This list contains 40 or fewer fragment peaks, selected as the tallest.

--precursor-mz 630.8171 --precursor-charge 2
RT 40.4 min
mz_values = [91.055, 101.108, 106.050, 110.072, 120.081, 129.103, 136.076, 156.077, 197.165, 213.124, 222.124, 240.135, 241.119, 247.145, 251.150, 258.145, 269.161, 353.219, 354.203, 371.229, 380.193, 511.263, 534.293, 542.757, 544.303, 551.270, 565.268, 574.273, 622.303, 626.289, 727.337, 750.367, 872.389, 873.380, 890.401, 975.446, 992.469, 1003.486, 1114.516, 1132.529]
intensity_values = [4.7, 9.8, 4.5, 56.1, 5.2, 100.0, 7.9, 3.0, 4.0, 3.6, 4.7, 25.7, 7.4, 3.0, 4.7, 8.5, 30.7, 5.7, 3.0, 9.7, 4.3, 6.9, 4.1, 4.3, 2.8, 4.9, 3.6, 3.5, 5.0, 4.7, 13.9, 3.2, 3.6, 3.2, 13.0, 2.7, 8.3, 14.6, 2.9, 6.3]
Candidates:
1. KELYTDNQHL (99%)
Modifications: none
Mass error: +4.0 ppm
Share of listed intensity explained: 65%
Backbone bonds with an ion: 8 of 9
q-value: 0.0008
Source protein: CDK5 regulatory subunit-associated protein 2 (CDK5RAP2, Q96SN8)
Protein positions: 665-674
Organism: Homo sapiens
Observed mass: 1259.620 Da
Residues the ladder does not order: N7-Q8
Explained peaks:
* 269.161 = y2
* 511.263 = y4
* 626.289 = y5
* 727.337 = y6
* 890.401 = y7
* 1003.486 = y8
* 1132.529 = y9
* 258.145 = b2
* 371.229 = b3
* 534.293 = b4
* 750.367 = b6
* 992.469 = b8
* 565.268 = b9^2+
* 251.150 = y2-H2O
* 380.193 = y3-NH3
* 872.389 = y7-H2O
* 873.380 = y7-NH3
* 1114.516 = y9-H2O
* 240.135 = b2-H2O
* 241.119 = b2-NH3
* 353.219 = b3-H2O
* 354.203 = b3-NH3
* 975.446 = b8-NH3
* 101.108 = a1
* 622.303 = prec-NH3^2+
* 110.072 = H immonium
* 136.076 = Y immonium

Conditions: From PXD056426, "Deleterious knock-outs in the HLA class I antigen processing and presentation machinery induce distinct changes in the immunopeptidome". Species sampled: Homo sapiens. Experimental condition: strain: HAP1; material: cultured cells; extract: HLA class I immunopeptides (W6/32 immunoprecipitation). Measurement was carried out with no protease digestion. Fragmentation was carried out by HCD, with Q Exactive HF as the instrument.